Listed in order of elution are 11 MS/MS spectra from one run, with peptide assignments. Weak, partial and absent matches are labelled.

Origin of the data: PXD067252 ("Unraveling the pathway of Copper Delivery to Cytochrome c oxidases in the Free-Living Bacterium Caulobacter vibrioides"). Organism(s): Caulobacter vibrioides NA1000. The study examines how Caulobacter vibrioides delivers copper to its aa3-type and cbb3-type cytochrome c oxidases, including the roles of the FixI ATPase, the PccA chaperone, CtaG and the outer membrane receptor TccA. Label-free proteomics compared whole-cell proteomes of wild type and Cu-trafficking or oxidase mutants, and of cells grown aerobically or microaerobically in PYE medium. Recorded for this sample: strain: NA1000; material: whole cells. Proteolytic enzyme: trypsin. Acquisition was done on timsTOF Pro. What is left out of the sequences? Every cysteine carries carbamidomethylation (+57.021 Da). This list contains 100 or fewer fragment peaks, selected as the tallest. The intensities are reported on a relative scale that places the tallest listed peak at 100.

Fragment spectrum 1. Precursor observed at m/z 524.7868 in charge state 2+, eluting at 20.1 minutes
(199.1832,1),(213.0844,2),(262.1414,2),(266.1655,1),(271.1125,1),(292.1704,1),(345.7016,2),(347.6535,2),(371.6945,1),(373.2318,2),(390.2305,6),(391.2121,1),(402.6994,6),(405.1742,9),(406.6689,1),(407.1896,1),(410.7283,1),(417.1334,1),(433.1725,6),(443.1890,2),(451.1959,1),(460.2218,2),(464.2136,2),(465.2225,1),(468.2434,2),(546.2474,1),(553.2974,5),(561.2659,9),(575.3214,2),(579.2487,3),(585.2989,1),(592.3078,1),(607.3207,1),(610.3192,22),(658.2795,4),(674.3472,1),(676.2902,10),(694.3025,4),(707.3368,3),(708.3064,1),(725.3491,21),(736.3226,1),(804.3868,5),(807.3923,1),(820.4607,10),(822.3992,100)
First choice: not identified

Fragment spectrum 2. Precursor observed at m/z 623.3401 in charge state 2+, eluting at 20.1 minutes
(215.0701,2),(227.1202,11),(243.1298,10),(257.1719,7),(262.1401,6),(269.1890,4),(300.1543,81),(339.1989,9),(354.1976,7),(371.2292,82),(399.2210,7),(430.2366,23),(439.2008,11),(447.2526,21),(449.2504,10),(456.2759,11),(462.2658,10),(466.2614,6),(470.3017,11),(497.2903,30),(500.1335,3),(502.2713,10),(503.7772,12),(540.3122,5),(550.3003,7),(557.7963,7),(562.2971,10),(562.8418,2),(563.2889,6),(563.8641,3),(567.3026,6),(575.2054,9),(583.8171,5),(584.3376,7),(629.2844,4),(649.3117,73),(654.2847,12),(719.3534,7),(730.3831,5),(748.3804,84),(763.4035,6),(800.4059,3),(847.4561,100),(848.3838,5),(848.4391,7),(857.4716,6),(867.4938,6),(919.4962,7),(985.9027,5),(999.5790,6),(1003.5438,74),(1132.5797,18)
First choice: no confident match

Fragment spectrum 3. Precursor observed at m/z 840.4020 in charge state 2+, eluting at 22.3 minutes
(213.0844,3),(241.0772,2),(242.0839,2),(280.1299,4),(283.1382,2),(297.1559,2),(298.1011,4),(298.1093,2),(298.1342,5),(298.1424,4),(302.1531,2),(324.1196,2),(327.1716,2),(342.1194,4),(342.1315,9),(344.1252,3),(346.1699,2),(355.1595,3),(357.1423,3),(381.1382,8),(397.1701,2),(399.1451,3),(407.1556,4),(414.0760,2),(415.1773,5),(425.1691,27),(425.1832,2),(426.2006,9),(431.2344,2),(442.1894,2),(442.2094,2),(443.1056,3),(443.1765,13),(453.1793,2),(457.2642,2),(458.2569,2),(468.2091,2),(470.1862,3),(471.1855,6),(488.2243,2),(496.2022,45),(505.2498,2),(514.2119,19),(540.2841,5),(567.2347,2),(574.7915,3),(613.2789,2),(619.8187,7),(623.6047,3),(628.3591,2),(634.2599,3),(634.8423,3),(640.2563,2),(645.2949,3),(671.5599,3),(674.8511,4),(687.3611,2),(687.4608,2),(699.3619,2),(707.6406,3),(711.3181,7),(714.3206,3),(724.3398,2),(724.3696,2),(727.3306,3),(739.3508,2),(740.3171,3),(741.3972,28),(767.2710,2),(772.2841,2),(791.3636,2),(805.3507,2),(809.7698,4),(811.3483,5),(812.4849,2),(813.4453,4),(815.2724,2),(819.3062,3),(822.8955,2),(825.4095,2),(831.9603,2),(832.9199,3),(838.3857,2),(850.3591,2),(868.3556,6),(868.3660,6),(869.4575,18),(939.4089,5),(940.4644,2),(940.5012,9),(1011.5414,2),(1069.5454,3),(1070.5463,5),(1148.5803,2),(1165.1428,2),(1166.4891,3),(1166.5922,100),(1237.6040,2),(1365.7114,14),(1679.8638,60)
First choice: none found

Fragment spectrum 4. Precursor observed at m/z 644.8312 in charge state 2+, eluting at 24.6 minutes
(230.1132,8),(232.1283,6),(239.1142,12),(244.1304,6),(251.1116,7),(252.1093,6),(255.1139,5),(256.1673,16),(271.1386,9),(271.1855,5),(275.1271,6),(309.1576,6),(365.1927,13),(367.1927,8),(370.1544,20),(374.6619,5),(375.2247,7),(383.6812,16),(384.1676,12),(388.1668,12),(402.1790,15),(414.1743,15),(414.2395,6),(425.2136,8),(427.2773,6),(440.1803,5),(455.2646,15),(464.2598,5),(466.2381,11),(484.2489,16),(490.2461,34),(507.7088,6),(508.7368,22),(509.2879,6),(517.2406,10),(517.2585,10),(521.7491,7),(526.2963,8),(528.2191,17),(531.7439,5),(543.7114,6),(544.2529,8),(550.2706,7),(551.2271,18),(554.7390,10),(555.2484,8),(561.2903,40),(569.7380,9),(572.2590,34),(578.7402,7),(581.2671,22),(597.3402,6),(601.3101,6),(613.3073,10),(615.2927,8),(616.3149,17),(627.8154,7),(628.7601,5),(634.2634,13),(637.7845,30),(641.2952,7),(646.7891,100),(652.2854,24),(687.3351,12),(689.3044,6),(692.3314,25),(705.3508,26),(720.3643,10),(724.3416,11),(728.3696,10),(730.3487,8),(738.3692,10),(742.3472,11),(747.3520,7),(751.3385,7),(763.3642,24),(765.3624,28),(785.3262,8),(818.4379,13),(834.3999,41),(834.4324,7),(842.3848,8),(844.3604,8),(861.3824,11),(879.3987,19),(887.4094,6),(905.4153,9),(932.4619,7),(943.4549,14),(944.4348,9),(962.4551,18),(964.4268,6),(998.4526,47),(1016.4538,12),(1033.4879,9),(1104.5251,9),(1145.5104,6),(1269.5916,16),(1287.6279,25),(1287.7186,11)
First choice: no confident match

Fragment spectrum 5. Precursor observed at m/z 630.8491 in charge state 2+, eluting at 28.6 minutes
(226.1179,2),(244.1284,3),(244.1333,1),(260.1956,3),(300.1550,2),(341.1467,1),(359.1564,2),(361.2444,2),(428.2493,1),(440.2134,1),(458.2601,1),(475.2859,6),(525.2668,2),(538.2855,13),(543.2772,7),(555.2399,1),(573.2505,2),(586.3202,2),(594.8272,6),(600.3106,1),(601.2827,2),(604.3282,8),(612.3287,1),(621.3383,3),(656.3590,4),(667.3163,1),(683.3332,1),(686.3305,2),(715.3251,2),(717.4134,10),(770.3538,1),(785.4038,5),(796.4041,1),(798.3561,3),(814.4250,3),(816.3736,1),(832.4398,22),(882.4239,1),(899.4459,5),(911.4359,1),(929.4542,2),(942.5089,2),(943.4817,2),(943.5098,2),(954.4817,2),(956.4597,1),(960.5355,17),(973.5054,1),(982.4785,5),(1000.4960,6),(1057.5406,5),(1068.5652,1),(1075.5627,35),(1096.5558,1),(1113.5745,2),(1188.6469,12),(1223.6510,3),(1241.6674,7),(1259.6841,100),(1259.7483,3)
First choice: unassigned
Several fragments fit a peptide of similar m/z: ALDKDLENTLK [z=2] - y2 260.1956, b3 300.1550, y3 361.2444, b4 428.2493, y4 475.2859, b5 543.2772, y5 604.3282, b6 656.3590, y6 717.4134, b7 785.4038, y7 832.4398, b8 899.4459, y8 960.5355, b9 1000.4960, y9 1075.5627, b10 1113.5745, y10 1188.6469

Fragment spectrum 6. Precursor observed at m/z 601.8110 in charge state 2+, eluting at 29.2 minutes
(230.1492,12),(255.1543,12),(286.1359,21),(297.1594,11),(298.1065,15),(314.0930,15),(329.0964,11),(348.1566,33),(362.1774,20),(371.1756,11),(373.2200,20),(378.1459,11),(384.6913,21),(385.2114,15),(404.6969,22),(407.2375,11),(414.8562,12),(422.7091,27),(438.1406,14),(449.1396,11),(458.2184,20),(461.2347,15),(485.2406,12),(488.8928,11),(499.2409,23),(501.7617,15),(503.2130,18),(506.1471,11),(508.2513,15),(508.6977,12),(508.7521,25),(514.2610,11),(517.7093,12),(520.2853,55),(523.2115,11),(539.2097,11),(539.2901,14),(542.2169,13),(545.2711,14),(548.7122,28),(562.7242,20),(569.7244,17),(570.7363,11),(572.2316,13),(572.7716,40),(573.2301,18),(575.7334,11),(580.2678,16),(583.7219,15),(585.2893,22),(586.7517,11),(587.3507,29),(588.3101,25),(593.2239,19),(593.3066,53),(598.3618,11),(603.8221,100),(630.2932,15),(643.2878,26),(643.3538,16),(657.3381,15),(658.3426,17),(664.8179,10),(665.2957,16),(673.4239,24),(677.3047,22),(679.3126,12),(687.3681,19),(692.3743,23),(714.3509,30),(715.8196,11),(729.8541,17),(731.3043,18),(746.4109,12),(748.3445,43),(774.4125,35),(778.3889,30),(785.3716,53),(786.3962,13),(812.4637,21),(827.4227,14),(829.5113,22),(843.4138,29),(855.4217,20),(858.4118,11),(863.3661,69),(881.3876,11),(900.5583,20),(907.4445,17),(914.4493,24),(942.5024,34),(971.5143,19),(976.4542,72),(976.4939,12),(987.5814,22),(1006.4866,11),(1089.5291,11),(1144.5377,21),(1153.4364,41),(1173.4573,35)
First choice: IILDACEAAAR, 85%
Modified residues: only the fixed ones; Molecular formula: C50H87N15O17S; Backbone bonds with an ion: 5 of 10; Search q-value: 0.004
Fragment annotation: {"y6": 677.3047, "y7": 748.3445, "y8": 863.3661, "y9": 976.4542, "y10": 1089.5291, "y10²⁺": 545.2711, "y7-NH3": 731.3043, "parent-NH3²⁺": 593.3066}
Probable second peptide in the scan: FAELSNETAGEHFTPR [z=3] - b3 348.1566, y3 373.2200, y4 520.2853, y7 843.4138, y8 914.4493, y10 1144.5377

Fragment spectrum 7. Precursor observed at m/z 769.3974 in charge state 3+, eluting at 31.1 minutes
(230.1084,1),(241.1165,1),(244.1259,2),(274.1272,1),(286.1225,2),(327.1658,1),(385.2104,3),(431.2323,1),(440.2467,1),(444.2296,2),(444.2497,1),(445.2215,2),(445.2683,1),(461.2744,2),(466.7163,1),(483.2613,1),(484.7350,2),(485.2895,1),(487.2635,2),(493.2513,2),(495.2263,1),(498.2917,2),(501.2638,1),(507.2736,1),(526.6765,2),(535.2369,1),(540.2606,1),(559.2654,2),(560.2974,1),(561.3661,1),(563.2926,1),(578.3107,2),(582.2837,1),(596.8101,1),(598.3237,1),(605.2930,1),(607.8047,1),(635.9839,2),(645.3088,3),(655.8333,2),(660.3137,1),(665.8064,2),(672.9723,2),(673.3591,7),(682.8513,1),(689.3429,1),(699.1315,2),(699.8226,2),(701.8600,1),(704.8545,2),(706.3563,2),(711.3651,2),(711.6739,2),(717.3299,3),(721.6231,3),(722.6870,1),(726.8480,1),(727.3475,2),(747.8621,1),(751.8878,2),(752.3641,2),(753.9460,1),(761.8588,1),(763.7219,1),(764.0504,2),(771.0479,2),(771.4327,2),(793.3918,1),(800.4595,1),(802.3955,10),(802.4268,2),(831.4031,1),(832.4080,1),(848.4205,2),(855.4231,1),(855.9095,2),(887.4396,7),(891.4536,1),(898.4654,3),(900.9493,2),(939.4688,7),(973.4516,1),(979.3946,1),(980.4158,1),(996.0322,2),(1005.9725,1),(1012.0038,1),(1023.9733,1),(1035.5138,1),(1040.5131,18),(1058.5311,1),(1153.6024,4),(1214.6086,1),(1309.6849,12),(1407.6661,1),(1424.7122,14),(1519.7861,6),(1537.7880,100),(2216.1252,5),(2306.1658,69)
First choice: unknown

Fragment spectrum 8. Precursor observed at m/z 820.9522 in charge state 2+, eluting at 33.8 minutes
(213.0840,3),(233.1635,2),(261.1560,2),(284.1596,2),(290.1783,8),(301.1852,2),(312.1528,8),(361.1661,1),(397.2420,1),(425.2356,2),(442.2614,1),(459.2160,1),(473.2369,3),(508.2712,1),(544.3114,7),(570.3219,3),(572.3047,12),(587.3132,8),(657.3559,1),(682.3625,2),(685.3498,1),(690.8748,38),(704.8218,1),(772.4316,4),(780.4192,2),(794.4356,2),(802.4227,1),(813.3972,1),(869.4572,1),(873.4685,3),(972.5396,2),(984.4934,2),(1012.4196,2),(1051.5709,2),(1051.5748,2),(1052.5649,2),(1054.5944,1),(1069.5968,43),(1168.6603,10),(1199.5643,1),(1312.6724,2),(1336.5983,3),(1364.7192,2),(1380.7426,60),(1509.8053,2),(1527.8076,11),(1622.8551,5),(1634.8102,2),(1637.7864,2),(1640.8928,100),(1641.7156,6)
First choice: unknown
Several fragments fit a peptide of similar m/z: TAGVINTDALDPTGPAK [z=2] - y6 570.3219, b7 657.3559, y7 685.3498, y10 984.4934, y13 1312.6724

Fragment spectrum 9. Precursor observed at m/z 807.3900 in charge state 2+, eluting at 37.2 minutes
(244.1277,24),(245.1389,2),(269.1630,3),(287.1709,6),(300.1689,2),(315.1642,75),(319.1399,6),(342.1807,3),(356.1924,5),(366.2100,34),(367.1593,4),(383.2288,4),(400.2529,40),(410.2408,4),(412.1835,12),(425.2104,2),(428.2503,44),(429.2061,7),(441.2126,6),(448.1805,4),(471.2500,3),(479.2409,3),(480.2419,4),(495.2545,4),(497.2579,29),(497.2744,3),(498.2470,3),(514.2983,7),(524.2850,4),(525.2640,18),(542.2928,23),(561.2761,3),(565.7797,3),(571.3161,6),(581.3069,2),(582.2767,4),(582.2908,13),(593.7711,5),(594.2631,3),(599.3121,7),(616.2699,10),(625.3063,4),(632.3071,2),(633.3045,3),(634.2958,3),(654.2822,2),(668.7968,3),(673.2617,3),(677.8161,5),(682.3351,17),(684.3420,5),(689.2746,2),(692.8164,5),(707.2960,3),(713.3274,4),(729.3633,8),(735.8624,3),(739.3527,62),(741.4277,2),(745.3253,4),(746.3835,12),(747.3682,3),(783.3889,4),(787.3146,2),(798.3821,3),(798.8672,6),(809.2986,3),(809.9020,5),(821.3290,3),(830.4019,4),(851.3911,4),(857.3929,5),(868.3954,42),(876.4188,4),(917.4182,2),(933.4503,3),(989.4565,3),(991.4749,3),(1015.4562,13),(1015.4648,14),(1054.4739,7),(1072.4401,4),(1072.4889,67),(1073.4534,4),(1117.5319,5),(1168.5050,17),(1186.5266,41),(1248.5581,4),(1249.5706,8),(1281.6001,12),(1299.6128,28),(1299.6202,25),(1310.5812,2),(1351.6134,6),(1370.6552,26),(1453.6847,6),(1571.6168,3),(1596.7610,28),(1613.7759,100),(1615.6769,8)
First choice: unidentified

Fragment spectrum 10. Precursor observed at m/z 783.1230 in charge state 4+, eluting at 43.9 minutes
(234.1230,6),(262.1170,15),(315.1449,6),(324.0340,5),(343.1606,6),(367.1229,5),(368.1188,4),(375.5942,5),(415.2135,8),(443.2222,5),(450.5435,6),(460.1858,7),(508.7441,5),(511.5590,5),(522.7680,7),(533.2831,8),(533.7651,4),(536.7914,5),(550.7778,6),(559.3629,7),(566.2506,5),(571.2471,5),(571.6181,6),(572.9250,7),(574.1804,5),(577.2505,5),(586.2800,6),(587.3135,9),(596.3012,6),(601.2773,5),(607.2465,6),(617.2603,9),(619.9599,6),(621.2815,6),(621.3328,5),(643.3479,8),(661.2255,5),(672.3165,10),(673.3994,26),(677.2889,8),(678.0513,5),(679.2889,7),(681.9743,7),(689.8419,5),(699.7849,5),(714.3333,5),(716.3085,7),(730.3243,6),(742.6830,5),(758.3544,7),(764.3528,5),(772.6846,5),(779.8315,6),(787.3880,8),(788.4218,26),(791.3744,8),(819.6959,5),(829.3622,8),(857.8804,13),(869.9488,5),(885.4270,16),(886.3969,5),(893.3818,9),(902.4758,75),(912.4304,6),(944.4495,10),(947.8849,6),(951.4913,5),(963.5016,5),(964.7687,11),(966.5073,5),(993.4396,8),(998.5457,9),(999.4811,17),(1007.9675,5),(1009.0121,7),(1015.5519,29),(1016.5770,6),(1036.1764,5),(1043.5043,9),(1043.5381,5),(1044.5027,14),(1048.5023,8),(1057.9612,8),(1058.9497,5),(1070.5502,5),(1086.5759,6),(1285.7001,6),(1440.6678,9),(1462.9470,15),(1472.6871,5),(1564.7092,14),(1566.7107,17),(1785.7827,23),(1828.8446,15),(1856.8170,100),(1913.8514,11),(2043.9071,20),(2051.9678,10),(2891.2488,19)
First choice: unassigned
Several fragments fit a peptide of similar m/z: YEDHDAYGAHTLGQVGAAWALNDNATVLR [z=4] - y6 673.3994, y7 788.4218, y9 1015.5519, b17 1785.7827, b18 1856.8170

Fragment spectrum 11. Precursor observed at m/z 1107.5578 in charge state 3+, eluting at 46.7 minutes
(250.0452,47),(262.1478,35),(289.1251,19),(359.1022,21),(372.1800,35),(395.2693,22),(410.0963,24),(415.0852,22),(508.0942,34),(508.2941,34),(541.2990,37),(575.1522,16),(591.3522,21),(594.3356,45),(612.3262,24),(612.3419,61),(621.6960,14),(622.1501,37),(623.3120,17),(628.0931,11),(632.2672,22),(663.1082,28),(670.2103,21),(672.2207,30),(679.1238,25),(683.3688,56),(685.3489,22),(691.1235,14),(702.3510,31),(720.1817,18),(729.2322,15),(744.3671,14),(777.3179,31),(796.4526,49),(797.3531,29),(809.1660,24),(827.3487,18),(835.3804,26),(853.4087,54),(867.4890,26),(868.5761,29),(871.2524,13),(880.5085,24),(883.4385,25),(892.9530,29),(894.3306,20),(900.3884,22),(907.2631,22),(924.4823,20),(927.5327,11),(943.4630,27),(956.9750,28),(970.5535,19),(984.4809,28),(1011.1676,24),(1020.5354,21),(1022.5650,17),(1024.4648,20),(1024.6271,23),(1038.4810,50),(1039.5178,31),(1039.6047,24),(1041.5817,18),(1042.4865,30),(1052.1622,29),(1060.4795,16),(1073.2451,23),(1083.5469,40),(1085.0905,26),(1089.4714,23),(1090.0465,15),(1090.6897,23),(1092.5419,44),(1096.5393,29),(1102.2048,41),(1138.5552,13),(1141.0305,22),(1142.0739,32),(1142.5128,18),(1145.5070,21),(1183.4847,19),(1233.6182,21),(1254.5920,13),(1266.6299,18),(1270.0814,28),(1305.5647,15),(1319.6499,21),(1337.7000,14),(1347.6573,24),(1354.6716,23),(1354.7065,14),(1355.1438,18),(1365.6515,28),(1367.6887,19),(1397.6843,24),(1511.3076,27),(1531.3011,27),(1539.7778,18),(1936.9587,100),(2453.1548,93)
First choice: not identified
Several fragments fit a peptide of similar m/z: AAAEGLVAIATAEQGAGETATAVEVNAETDFVSR [z=3] - y5 623.3120, b8 683.3688, b9 796.4526, y7 853.4087, b10 867.4890, y9 1038.4810, y24 2453.1548